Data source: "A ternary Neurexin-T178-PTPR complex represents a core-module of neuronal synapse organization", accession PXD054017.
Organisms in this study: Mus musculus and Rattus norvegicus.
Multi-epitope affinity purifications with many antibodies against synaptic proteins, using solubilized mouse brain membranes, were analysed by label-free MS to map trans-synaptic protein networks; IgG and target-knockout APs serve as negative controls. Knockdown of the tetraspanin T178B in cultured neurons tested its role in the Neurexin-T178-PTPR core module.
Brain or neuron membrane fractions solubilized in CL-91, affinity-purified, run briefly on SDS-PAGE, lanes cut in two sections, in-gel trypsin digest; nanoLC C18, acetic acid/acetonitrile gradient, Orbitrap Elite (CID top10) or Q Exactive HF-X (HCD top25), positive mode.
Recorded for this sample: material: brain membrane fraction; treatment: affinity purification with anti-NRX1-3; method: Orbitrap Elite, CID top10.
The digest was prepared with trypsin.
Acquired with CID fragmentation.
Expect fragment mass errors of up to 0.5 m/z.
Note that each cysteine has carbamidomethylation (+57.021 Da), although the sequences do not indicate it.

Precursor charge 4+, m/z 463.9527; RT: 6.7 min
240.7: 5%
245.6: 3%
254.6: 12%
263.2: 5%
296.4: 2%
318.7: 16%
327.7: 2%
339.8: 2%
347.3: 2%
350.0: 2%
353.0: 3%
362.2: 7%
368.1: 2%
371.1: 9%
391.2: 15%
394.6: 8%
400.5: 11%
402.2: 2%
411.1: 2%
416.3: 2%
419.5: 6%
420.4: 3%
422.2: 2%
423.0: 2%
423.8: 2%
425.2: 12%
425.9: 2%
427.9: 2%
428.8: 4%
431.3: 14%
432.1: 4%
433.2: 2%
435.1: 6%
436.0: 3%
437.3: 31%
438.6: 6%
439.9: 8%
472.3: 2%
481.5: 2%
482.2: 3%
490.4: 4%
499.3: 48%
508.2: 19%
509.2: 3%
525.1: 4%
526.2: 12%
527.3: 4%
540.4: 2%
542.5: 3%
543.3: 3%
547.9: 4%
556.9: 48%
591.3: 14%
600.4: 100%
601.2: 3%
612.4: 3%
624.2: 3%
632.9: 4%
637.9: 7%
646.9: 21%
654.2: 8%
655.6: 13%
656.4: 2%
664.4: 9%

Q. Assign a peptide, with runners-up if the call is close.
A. HDDGTQSDSENAGAHRR (prob. 0.99)

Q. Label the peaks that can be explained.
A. {"y7^2+": 391.2, "y9^2+": 499.3, "y10^2+": 556.9, "y11^2+": 600.4, "y11^3+": 400.5, "y12^2+": 664.4, "b3": 368.1, "b4": 425.2, "b5": 526.2, "b6": 654.2, "b7^2+": 371.1, "y11-H2O^2+": 591.3, "b5-H2O or b15^3+": 508.2, "b5 isotope": 527.3}

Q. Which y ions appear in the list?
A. y7, y9, y10, y11 and y12.

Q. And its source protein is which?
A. Centrosomal protein of 170 kDa (Cep170, Q6A065, Mus musculus), residues 372 to 388.

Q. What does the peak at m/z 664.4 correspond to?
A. The ion y12^2+ accounts for m/z 664.4: the last 12 residues (QSDSENAGAHRR), charge 2+.